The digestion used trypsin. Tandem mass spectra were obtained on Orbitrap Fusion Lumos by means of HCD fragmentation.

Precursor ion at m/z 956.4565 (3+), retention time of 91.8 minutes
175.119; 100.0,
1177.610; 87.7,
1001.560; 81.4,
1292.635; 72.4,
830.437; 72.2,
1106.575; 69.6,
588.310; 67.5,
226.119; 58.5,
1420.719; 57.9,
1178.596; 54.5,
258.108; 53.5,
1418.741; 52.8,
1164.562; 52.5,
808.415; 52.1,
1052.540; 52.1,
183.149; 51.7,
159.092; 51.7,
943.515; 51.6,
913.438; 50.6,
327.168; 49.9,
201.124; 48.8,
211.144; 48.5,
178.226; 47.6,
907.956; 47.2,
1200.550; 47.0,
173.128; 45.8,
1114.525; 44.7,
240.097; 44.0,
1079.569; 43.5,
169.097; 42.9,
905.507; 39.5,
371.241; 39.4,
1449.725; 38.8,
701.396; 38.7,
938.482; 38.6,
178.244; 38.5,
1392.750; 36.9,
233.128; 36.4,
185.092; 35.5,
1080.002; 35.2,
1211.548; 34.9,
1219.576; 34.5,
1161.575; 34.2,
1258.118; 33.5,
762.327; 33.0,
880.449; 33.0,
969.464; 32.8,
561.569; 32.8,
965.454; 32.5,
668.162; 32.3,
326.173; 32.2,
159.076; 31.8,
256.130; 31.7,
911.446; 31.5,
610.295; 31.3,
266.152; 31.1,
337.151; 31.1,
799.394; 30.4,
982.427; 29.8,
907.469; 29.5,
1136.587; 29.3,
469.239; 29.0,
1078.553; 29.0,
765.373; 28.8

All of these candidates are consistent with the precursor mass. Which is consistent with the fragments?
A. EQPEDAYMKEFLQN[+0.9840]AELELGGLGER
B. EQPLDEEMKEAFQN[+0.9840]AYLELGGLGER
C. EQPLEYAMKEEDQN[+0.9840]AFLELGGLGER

B - EQPLDEEMKEAFQN[+0.9840]AYLELGGLGER. Matches among the b and y ions: 7 for A, 12 for B and 10 for C.

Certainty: strong
Annotated peaks: 175.12 (y1) | 240.10 (b2-H2O) | 258.11 (b2) | 266.15 (y5++) | 326.17 (int PLD) | 327.17 (a3) | 337.15 (b3-H2O) | 588.31 (y6) | 701.40 (y7) | 830.44 (y8) | 913.44 (y24+++) | 943.52 (y9) | 1106.58 (y10) | 1177.61 (y11) | 1200.55 (y21++) | 1211.55 (b10-H2O) | 1292.64 (y12) | 1420.72 (y13)